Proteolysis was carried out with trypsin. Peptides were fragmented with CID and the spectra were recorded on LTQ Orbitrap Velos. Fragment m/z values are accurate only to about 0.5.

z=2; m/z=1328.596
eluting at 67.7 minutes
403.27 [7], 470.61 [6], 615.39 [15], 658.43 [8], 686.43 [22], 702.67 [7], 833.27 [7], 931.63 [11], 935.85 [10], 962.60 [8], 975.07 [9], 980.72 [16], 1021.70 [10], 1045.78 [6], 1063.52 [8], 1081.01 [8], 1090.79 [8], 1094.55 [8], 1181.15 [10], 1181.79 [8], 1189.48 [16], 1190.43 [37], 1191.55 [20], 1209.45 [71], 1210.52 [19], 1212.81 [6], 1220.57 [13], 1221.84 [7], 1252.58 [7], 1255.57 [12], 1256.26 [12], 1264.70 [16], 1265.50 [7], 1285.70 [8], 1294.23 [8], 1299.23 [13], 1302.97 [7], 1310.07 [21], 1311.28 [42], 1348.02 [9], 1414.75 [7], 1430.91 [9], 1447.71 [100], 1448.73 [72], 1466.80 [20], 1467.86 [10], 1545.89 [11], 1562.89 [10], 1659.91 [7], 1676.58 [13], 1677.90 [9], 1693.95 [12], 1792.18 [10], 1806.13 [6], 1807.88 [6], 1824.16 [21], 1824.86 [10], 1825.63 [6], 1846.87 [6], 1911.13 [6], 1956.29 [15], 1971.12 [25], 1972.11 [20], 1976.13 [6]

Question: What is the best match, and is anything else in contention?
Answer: {"YDAQHAFFNDTRPEVYSPDNAAK": 0.90}

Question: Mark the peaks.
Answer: 403.27 y4, 702.67 y7, 1190.43 y11, 1447.71 y13, 1562.89 y14, 1824.16 y16, 1971.12 y17, 686.43 b6, 833.27 b7, 980.72 b8, 1094.55 b9, 1209.45 b10, 1466.80 b12, 1255.57 b22^2, 1430.91 y13-NH3, 1659.91 y15-NH3, 1806.13 y16-H2O, 1081.01 y19-H2O^2, 962.60 b8-H2O, 658.43 a6, 1181.79 a10, 615.39 b5 or y6, 1021.70 y18^2 or b17^2, 1545.89 b13-H2O or y14-NH3, 1210.52 b10+i, 1448.73 y13+i, 1467.86 b12+i, 1972.11 y17+i